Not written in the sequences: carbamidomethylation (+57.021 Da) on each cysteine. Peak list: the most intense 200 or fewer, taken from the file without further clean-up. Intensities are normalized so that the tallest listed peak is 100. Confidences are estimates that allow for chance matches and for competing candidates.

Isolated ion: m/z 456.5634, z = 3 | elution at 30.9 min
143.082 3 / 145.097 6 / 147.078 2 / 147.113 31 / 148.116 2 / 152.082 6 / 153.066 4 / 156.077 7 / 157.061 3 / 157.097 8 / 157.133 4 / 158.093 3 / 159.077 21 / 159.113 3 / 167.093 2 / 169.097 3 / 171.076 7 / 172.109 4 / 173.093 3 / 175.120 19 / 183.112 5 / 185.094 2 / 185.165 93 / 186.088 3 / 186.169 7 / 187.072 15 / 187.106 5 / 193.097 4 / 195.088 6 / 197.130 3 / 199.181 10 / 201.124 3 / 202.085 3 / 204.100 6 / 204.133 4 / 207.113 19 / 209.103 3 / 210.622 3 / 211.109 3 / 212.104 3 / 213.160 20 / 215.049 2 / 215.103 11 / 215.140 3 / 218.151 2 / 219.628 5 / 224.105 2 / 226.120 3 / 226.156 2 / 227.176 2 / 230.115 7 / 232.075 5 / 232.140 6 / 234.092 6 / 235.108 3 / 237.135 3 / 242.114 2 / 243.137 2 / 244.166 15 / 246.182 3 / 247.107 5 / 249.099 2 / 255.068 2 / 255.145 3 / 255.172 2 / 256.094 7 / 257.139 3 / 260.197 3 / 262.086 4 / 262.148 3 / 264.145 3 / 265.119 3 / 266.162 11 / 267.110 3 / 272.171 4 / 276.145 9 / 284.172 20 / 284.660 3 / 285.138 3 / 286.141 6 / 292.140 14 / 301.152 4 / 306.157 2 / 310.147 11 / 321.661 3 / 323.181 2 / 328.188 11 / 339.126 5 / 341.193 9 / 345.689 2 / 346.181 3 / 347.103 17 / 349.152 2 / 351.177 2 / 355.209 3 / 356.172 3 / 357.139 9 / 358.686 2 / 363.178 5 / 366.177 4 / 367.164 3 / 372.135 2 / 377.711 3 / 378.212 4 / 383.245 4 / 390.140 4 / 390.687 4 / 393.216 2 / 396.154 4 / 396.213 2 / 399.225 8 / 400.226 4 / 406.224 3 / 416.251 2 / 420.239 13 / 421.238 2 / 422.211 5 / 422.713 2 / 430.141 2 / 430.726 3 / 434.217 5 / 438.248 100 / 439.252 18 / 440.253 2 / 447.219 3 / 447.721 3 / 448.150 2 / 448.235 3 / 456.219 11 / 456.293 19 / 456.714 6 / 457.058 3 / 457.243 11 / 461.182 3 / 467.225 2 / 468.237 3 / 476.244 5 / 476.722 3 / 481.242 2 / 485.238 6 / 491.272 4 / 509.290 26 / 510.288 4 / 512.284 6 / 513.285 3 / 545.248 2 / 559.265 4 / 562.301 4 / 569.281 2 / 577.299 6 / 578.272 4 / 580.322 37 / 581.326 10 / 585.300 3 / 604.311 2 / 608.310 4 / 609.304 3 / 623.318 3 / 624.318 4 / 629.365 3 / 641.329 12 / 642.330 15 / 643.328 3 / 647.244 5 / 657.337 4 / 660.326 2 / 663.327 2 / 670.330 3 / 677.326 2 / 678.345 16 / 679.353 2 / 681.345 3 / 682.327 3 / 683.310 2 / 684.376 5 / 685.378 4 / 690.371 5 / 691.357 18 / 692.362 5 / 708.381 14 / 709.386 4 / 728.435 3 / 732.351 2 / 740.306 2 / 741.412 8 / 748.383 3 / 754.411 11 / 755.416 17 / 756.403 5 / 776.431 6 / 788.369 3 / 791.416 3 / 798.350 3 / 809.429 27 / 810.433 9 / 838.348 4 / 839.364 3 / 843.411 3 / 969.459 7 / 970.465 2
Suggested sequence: LVDACTQAAPGHK (0.99)
Elemental formula: C57H94N18O19S
Precursor error: +1.5 ppm
Matched intensity: 52%
Assignments: 143.082 AA internal, 147.113 y1, 148.116 y1 13C, 159.077 DA-CO internal, 167.093 GH-CO internal, 169.097 AP internal, 185.165 a2, 186.169 a2 13C, 187.072 DA internal, 187.106 VD-CO internal, 195.088 GH internal, 212.104 TQ-H2O internal, 213.160 b2, 215.103 VD internal, 219.628 y4^2+, 226.120 APG internal, 230.115 TQ internal, 232.075 AC internal, 234.092 CT-CO internal, 255.145 y5^2+, 262.086 CT internal, 266.162 y2-H2O, 284.172 y2, 286.141 VDA internal, 292.140 PGH internal, 301.152 TQA internal, 323.181 y3-H2O, 328.188 b3, 341.193 y3, 346.181 y7-NH3^2+, 347.103 DAC internal, 363.178 APGH internal, 396.213 y8-H2O^2+, 399.225 b4, 400.226 b4 13C, 420.239 y4-H2O, 438.248 y4, 439.252 y4 13C, 440.253 y4 13C2, 448.150 DACT internal, 461.182 ACTQ internal, 476.722 y9-NH3^2+, 485.238 y9^2+, 509.290 y5, 510.288 y5 13C, 580.322 y6, 581.326 y6 13C, 691.357 y7-NH3, 692.362 y7-NH3 13C, 708.381 y7, 709.386 y7 13C, 788.369 b7, 791.416 y8-H2O, 809.429 y8, 810.433 y8 13C, 969.459 y9, 970.465 y9 13C

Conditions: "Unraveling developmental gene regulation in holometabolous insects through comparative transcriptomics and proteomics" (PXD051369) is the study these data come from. Sample species: Bombyx mori. Sample details: material: whole animal; time: pupa, day 3 post-pupation; stage: pupa. The protease here was trypsin. Instrument and fragmentation method: Orbitrap Exploris 480, HCD.